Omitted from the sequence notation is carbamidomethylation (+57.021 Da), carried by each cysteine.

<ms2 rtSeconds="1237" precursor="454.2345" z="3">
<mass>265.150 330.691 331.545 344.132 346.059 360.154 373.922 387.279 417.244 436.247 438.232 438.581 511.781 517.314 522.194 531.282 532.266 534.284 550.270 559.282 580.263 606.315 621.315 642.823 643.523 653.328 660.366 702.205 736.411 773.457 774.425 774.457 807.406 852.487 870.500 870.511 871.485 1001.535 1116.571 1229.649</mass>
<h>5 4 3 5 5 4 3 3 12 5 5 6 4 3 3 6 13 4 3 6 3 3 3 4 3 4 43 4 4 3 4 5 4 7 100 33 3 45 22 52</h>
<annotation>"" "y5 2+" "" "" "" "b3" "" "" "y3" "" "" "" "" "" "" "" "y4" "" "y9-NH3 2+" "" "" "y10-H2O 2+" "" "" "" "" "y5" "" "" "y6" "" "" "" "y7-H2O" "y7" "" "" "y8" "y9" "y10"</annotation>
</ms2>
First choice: MLDMPLKDIER - 0.99
Calculated monoisotopic mass: 1359.6890 Da | Share of listed intensity explained: 69% | Bonds covered: 8 of 10 | Observed mass: 1359.682 Da | Order taken from the database: I9-R11

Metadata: Sample species: Caulobacter vibrioides. Conditions of this sample: material: whole cells (total protein fraction). Digestion protease: trypsin. The experiment used timsTOF Pro as its mass spectrometer.